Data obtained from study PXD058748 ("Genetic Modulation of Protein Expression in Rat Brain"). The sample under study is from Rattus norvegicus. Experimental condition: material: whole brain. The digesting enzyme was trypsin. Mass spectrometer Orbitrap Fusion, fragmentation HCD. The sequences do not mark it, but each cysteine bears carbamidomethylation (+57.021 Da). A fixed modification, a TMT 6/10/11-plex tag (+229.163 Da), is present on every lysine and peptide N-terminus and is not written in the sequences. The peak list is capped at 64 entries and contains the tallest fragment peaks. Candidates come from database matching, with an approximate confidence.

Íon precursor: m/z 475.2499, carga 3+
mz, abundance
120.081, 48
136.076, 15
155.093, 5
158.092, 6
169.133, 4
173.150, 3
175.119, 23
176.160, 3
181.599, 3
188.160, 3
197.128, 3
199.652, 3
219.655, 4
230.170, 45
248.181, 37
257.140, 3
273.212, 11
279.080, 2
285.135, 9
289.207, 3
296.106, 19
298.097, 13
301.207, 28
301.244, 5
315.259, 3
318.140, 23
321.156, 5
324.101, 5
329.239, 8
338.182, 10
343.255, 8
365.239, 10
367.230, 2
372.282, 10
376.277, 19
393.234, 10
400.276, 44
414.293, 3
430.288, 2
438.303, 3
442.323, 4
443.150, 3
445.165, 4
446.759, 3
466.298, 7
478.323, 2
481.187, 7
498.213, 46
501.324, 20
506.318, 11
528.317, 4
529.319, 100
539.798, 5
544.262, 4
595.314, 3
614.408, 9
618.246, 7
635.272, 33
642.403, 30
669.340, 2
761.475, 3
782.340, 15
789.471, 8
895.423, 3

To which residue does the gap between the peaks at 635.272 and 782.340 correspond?
The distance between the peaks is 147.068, which fits the residue mass of phenylalanine (F), 147.068.

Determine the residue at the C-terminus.
Arginine, i.e. R.

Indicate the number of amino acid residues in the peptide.
Residue count: 9.

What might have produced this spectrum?
1. AVELFHCYR, 0.99

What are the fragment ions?
120.081,Imm-F
136.076,Imm-Y
158.092,y1-NH3+
175.119,y1+
230.170,intact tag
257.140,int FH-CO
273.212,a1+
285.135,int FH
296.106,int CY-CO
298.097,int HC
301.207,b1+
318.140,y4++
321.156,y2-NH3+
324.101,int CY
338.182,y2+
372.282,a2+
400.276,b2+
445.165,int FHC
481.187,y3-NH3+
498.213,y3+
501.324,a3+
529.319,b3+
614.408,a4+
618.246,y4-NH3+
635.272,y4+
642.403,b4+
761.475,a5+
782.340,y5+
789.471,b5+
895.423,y6+

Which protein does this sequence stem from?
Tyrosine-protein phosphatase non-receptor type 9 (Ptpn9, Q641Z2), residues 61 to 69.

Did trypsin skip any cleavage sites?
None present.

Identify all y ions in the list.
y1, y2, y3, y4, y5 and y6.

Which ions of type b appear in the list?
b1, b2, b3, b4 and b5.